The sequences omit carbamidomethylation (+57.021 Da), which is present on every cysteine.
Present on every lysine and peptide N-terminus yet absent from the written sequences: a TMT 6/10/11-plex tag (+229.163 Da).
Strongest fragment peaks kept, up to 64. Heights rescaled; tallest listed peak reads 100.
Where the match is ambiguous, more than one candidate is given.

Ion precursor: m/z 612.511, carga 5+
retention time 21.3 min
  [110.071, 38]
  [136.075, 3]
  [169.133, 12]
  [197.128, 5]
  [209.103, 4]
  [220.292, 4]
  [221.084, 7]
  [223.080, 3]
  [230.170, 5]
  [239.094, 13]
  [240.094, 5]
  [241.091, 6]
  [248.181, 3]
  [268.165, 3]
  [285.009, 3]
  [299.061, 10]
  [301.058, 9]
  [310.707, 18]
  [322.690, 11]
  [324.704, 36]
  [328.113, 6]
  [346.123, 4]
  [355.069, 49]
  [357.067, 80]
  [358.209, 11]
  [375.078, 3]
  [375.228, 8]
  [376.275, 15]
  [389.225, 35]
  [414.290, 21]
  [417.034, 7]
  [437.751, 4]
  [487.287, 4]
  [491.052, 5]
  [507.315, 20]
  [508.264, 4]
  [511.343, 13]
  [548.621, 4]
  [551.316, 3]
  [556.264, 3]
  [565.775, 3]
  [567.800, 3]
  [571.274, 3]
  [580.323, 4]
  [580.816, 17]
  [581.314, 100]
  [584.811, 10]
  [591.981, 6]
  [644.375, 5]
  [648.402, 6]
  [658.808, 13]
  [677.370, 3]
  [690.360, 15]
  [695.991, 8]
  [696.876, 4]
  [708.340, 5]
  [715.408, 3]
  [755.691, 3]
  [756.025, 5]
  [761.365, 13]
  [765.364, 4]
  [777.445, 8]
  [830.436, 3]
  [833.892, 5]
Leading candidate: LAPHEPVAGYQHNVGEDNADAHMK, 99%
Mods: only the fixed ones
Theoretical neutral mass: 3057.5132 Da
Share of listed intensity explained: 45%
Cleavages seen: 18 of 23
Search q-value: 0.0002
Residues the ladder does not order: L1-A2, A8-G9, Y10-Q11, G15-E16, N18-A19
Fragment matches: immonium H (110.071); immonium Y (136.075); internal-PV-CO (169.133); internal-PV (197.128); internal-AH (209.103); tag ion (230.170); internal-PVA (268.165); y3++ (322.690); b4++ (324.704); y4++ (358.209); y1+ (376.275); b5++ (389.225); b2+ (414.290); b6++ (437.751); b7++ (487.287); y2+ (507.315); y7++ (508.264); b3+ (511.343); b13+++ (548.621); b9++ (551.316); y13+++ (556.264); y8++ (565.775); y3+ (644.375); b4+ (648.402); y10++ (658.808); y17+++ (695.991); b11++ (696.876); y11++ (708.340); y4+ (715.408); y19+++ (761.365); y12++ (765.364); b5+ (777.445); y5+ (830.436); y13++ (833.892)

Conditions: Sample organism: Oceanidesulfovibrio marinus. Protease: trypsin. Data were collected with HCD fragmentation on Q Exactive Plus.